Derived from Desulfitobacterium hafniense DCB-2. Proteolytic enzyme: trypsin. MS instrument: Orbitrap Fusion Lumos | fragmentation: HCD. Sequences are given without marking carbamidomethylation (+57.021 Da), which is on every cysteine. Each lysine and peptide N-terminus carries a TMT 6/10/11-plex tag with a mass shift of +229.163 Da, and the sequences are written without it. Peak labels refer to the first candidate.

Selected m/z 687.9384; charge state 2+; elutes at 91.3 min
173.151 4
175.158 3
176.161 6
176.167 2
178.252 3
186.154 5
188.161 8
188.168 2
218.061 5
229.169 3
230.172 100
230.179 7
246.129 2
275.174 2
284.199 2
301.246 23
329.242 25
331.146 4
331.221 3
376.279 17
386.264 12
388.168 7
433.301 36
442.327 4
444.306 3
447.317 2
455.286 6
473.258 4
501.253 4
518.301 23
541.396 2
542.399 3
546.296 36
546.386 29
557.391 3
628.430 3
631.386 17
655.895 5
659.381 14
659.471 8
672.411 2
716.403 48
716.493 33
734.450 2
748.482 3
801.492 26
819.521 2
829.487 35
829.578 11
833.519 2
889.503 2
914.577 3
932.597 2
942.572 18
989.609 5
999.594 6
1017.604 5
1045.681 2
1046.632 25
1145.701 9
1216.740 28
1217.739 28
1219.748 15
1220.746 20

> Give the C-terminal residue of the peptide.
That is lysine (K).

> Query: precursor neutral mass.
Computed: 1373.862 Da. Method: (m/z − 1.00728) × 2.

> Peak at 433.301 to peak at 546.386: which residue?
The peaks are 113.085 apart, matching leucine or isoleucine (L/I) with residue mass 113.084.

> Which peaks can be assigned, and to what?
internal GC (218.061) | tag ion (230.172) | internal IGI (284.199) | a1+ (301.246) | b1+ (329.242) | internal GCI (331.146) | y1+ (376.279) | b2+ (386.264) | internal GCIG (388.168) | y2+ (433.301) | a3+ (518.301) | b3+ (546.296) | y3+ (546.386) | a4+ (631.386) | b4+ (659.381) | y4+ (659.471) | b5+ (716.403) | y5+ (716.493) | a6+ (801.492) | b6+ (829.487) | y6+ (829.578) | a7+ (914.577) | b7+ (942.572) | y7+ (989.609) | b8+ (999.594) | y8+ (1046.632)

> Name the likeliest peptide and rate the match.
  VGCIGIIGK 99%

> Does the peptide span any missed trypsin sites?
Zero.

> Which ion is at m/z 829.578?
For m/z 829.578, the assignment is y6+: the last 6 residues (IGIIGK), charge 1+.

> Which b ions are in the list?
b1, b2, b3, b4, b5, b6, b7 and b8.

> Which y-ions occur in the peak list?
y1, y2, y3, y4, y5, y6, y7 and y8.